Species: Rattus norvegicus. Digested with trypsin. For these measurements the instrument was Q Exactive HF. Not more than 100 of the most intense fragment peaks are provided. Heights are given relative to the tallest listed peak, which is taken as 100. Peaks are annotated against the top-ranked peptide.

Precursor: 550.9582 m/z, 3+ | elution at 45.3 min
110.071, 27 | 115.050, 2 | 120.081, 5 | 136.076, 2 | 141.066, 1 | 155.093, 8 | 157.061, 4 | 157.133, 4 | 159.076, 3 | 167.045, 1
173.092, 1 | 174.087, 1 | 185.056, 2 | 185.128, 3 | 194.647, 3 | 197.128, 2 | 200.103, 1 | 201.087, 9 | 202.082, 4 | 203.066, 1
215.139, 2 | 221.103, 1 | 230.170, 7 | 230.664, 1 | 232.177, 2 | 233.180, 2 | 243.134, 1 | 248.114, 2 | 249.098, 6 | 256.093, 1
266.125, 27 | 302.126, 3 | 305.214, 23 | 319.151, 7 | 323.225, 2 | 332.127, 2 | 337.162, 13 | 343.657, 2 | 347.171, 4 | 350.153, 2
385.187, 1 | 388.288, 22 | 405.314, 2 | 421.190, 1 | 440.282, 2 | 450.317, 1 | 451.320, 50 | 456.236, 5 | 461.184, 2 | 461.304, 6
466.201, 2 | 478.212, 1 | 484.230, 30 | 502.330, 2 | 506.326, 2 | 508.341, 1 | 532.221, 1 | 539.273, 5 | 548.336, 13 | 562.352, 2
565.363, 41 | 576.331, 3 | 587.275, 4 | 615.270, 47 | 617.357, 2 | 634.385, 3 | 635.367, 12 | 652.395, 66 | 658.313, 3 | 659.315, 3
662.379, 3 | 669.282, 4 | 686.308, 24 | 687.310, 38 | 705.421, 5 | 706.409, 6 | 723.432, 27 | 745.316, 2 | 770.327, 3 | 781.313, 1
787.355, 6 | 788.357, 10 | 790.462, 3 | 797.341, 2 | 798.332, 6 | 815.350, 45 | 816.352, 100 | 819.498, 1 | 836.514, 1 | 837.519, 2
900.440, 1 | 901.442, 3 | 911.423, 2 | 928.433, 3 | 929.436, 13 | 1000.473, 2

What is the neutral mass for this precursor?
Neutral mass = 3 × (m/z − 1.00728) = 1649.853 Da.

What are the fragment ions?
110.071 [immonium H]; 120.081 [immonium F]; 141.066 [internal AS-H2O]; 157.133 [internal LA-CO]; 159.076 [internal AS]; 173.092 [internal AE-CO]; 174.087 [internal SN-CO]; 185.128 [internal LA]; 200.103 [internal QA]; 201.087 [internal AE]; 202.082 [internal SN]; 215.139 [internal EL-CO]; 243.134 [internal EL]; 248.114 [b2-H2O]; 249.098 [b2-NH3]; 266.125 [b2]; 305.214 [tag ion]; 319.151 [b3-H2O]; 332.127 [internal MAE]; 337.162 [b3]; 343.657 [b6++]; 347.171 [internal QAF]; 350.153 [internal AFM]; 421.190 [internal AFMA]; 451.320 [y1]; 456.236 [a4]; 478.212 [internal QAFM]; 484.230 [b4]; 548.336 [y2-NH3]; 565.363 [y2]; 587.275 [a5]; 615.270 [b5]; 634.385 [y3-H2O]; 635.367 [y3-NH3]; 652.395 [y3]; 658.313 [a6]; 669.282 [b6-NH3]; 686.308 [b6]; 705.421 [y4-H2O]; 706.409 [y4-NH3]; 723.432 [y4]; 787.355 [a7]; 797.341 [b7-H2O]; 815.350 [b7]; 836.514 [y5]; 900.440 [a8]; 928.433 [b8]

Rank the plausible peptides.
HQAFMAELASNK(tmtpro)
Confidence: 99%